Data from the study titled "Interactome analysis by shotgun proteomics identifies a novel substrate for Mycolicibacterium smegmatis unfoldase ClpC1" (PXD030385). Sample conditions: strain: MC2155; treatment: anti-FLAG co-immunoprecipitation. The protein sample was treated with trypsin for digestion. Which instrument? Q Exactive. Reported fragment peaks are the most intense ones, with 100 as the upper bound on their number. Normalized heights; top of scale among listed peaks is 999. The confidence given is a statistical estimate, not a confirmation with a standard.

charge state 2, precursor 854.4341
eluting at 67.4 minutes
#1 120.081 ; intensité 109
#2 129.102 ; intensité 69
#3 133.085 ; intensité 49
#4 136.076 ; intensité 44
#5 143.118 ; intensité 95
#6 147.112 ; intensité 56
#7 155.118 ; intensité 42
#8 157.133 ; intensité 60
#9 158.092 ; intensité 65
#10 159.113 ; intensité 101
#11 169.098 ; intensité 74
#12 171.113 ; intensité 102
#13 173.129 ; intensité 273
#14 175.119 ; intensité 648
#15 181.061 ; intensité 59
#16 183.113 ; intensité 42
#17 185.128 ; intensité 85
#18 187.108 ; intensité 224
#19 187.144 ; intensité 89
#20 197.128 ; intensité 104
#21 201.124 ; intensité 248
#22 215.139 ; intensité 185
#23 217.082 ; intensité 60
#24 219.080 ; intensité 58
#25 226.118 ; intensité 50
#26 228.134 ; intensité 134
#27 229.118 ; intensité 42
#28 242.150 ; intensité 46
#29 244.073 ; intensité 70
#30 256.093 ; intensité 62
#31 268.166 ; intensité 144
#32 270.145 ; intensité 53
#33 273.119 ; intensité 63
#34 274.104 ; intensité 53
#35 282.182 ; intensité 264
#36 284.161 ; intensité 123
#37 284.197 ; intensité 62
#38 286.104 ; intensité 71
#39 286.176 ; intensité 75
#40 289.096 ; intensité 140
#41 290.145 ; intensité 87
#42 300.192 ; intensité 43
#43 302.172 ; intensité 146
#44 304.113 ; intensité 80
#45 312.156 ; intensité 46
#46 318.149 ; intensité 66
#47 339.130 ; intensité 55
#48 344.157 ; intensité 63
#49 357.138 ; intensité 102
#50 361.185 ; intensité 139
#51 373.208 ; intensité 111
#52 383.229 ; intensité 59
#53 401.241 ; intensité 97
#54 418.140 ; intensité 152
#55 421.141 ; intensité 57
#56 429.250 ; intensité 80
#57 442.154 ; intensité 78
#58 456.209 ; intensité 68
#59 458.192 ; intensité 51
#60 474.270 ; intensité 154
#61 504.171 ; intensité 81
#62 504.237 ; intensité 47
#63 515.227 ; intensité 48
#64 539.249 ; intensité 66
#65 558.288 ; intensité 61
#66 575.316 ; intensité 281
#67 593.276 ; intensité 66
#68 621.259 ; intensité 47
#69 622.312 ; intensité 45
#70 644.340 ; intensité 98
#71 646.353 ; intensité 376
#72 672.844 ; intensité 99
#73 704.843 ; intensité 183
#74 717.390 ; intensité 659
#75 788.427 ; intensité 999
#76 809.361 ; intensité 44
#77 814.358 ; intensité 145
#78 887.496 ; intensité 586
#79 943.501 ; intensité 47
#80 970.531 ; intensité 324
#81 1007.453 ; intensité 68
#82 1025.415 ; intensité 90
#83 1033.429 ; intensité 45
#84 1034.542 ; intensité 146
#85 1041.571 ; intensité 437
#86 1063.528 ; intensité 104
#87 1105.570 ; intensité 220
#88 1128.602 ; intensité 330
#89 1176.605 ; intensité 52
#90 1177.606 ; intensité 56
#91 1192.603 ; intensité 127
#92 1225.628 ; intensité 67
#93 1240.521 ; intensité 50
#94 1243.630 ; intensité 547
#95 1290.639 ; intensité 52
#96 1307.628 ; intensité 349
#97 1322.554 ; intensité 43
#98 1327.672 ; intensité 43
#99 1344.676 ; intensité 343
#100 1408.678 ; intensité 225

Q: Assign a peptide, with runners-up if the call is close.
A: VSITDSAM(+15.99)VAAATLADR, high, 99%

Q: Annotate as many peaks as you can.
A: y8+ 788.427, y7+ 717.390, y1+ 175.119, y9+ 887.496, y13-CH4SO+ 1243.630, y11-CH4SO+ 1041.571, y6+ 646.353, y13+ 1307.628, y14-CH4SO+ 1344.676, y12-CH4SO+ 1128.602, y10-CH4SO+ 970.531, y5+ 575.316, internal SI-CO 173.129, b3-H2O+ 282.182, internal SI 201.124, y14+ 1408.678, b2+ 187.108, y11+ 1105.570, internal IT 215.139, y14++ 704.843, y4+ 474.270, internal SIT 302.172, internal ATL-H2O 268.166, y3+ 361.185, y12+ 1192.603, internal SIT-H2O 284.161, internal IT-H2O 197.128, internal VA 171.113, a2+ 159.113, y14-CH4SO++ 672.844, b4+ 401.241, internal VA-CO 143.118, internal IT-CO 187.144, y2+ 290.145, internal LA 185.128, internal TDS 304.113, internal ATL 286.176, b2-H2O+ 169.098, internal TDS-H2O 286.104, internal AM(+15.99)V 318.149, y1-NH3+ 158.092, y2-NH3+ 273.119, y3-NH3+ 344.157, internal DSA-H2O 256.093, y5-NH3+ 558.288, internal TD 217.082, internal LA-CO 157.133, b4-H2O+ 383.229, internal AM(+15.99) 219.080, internal DSAM(+15.99) 421.141, internal DSA 274.104, internal VAA 242.150, b3+ 300.192, internal SI-H2O 183.113

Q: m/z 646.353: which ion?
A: You are looking at y6+ at m/z 646.353, which corresponds to the last 6 residues (ATLADR), charge 1+.

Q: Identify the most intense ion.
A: Identity of m/z 788.427: y8+ - the last 8 residues (AAATLADR), charge 1+.

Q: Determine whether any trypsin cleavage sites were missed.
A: None present.